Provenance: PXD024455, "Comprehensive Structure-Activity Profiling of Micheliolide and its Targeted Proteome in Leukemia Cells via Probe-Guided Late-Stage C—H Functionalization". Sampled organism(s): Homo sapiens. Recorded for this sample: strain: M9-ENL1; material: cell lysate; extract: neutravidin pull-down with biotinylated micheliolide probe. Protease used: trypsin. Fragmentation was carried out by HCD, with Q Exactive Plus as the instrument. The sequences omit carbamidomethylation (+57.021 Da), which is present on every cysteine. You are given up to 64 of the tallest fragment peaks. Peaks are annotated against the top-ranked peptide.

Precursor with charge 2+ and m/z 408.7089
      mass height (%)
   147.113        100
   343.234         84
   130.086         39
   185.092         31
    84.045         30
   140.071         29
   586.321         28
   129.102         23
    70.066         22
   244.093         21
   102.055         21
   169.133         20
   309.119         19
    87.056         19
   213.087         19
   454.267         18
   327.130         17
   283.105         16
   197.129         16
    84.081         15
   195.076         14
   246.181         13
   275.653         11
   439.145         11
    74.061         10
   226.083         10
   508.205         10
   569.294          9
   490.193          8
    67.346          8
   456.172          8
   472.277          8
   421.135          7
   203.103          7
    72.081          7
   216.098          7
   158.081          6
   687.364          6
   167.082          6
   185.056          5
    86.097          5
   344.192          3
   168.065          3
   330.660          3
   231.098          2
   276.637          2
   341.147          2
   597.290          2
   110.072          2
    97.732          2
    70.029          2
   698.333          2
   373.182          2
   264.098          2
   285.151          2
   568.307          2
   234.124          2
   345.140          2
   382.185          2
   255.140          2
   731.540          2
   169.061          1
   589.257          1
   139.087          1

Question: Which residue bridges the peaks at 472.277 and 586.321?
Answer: It works out to 114.044, which fits asparagine (N) (residue mass 114.043).

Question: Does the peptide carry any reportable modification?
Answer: None.

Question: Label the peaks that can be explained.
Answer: y1 at 147.113; y2 at 246.181; y3 at 343.234; y4 at 472.277; y5 at 586.321; y6 at 687.364; y6^2+ at 344.192; b2 at 231.098; b3 at 345.140; y1-18 at 129.102; y1-17 at 130.086; y4-18 at 454.267; y5-18 at 568.307; y5-17 at 569.294; y5-17^2+ at 285.151; b2-18 at 213.087; b3-18 at 327.130; b4-18 at 456.172; a1 at 102.055; a2 at 203.103; int(PV-28) at 169.133; int(PV) at 197.129; int(TN) at 216.098; int(NE-18) at 226.083; int(NE) at 244.093; int(NEP) at 341.147; imm P at 70.066; imm V at 72.081; imm T at 74.061; imm E-18 at 84.045; imm K-17 at 84.081; imm N at 87.056

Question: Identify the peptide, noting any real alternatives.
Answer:
1) ETNEPVK (confidence 0.99)

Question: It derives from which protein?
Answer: X-ray repair cross-complementing protein 6 (XRCC6, P12956), residues 291 to 297.